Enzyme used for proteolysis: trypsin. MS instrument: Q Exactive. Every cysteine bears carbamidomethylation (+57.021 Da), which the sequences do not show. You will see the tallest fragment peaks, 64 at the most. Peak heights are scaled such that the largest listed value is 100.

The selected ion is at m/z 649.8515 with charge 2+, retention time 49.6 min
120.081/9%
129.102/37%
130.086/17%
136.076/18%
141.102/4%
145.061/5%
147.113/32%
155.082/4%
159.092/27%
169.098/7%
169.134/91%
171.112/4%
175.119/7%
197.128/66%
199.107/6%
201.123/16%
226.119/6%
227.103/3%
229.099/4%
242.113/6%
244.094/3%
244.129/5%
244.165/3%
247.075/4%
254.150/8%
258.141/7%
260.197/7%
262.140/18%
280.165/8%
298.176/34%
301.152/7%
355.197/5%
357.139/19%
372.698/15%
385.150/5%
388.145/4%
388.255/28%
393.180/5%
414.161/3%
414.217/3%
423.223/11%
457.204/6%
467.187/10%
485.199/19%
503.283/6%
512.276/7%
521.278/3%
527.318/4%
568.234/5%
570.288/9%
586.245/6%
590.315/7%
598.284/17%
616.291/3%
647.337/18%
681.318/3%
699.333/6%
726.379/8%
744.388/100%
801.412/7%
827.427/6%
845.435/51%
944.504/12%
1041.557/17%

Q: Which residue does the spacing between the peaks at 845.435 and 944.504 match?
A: The gap amounts to 99.069; the matching residue is valine (V) at residue mass 99.068.

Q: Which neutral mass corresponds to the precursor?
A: The value is 1297.688 Da, the product of (m/z − 1.00728) and 2.

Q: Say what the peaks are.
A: 129.102 = y1-H2O, 130.086 = y1-NH3, 145.061 = b2, 147.113 = y1, 155.082 = int. PG, 169.134 = int. PV-CO, 171.112 = int. GL, 197.128 = int. PV, 199.107 = int. TP, 201.123 = int. VT, 242.113 = int. PGS, 244.094 = int. DGA, 258.141 = b3, 260.197 = y2, 280.165 = int. PVT-H2O, 298.176 = int. PVT, 355.197 = b4, 357.139 = int. PGSD, 372.698 = y8²⁺, 388.255 = y4, 414.161 = int. PGSDG, 414.217 = y9-H2O²⁺, 423.223 = y9²⁺, 485.199 = int. PGSDGA, 503.283 = y5, 512.276 = y11-H2O²⁺, 521.278 = y11²⁺, 590.315 = y6, 647.337 = y7, 726.379 = y8-H2O, 744.388 = y8, 827.427 = y9-H2O, 845.435 = y9, 944.504 = y10, 1041.557 = y11

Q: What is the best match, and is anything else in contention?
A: SGLPVTPGSDGAIK (99%)

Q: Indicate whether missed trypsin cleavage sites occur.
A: Count: 0.

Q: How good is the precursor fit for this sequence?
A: Calculated m/z 649.8512 implies an error of +0.5 ppm.